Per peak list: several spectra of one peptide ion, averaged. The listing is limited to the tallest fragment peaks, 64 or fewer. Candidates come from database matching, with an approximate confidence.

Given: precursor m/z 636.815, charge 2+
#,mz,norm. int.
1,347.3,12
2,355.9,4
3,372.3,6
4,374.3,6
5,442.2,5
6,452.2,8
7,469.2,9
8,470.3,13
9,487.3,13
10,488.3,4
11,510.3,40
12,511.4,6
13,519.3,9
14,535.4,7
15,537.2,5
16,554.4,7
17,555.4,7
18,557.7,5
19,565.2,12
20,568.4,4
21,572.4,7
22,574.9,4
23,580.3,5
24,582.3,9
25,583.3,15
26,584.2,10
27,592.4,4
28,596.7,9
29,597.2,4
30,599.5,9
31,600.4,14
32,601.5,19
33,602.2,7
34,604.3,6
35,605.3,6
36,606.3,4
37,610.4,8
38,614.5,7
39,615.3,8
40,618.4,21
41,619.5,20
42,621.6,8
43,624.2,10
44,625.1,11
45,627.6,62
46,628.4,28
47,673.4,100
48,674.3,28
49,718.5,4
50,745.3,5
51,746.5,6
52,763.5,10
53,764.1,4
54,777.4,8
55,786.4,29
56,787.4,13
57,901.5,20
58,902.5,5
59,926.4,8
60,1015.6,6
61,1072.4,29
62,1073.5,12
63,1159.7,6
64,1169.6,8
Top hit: LSGNDIYYTAR
Estimated confidence: 99%
Monoisotopic mass: 1271.6146 Da
Cleavages seen: 7 of 10
From protein: ADP-ribosylation factor guanine nucleotide-exchange factor sec71 (sec71, Q9UT02)
Species: Schizosaccharomyces pombe
Interpreted peaks: 673.4 (y5), 627.6 (precursor-H2O^2+), 510.3 (y4), 786.4 (y6), 674.3 (y5 13C), 901.5 (y7), 583.3 (b6-NH3), 600.4 (b6), 487.3 (b5), 470.3 (b5-NH3), 787.4 (y6 13C), 347.3 (y3), 763.5 (b7), 582.3 (b6-H2O), 469.2 (b5-H2O), 926.4 (b8), 572.4 (a6), 372.3 (b4), 1015.6 (y8), 511.4 (y4 13C), 1159.7 (y10), 902.5 (y7 13C), 580.3 (y10^2+), 488.3 (b5 13C)

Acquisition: Source organism: Schizosaccharomyces pombe. Dissociation method: CID. Fragment masses are of low resolution, good to about 0.5 m/z.